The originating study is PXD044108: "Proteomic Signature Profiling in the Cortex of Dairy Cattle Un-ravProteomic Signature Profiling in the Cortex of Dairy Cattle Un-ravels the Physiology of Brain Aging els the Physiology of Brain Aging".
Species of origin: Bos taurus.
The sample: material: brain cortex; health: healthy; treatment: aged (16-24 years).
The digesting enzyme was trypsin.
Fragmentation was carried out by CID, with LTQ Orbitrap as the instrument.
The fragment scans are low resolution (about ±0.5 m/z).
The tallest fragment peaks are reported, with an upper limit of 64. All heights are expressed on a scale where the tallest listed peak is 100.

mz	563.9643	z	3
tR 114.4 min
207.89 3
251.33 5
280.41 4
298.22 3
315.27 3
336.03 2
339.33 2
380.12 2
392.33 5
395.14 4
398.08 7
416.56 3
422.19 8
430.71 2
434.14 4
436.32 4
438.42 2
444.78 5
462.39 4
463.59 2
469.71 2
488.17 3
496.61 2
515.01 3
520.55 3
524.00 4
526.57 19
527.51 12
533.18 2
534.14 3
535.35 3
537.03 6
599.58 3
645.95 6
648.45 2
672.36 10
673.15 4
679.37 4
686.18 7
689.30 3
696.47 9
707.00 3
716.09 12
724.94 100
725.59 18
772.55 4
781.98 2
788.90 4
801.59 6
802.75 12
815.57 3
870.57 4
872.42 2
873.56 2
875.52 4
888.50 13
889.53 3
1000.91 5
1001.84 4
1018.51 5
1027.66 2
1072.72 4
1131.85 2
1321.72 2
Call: LKGTFAALSELHC(cam)DK (high)
Modifications: carbamidomethylation on C13 | Chemical formula: C74H120N20O23S | Theoretical neutral mass: 1688.8556 Da | Precursor error: +9.1 ppm | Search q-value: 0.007 | From protein: Hemoglobin subunit beta (HBB, P02070) | Protein positions: 80-94 | Observed mass: 1688.871 Da | Cleavage: one end was not made by the enzyme
Interpreted peaks:
m/z 422.19: y3
m/z 526.57: y14(3+)
m/z 537.03: y9(2+)
m/z 645.95: y11(2+)
m/z 672.36: y5
m/z 696.47: y12(2+)
m/z 716.09: y13-H2O(2+)
m/z 724.94: y13(2+)
m/z 772.55: b14(2+)
m/z 801.59: y6
m/z 802.75: b8
m/z 888.50: y7
m/z 1072.72: y9
m/z 1131.85: b11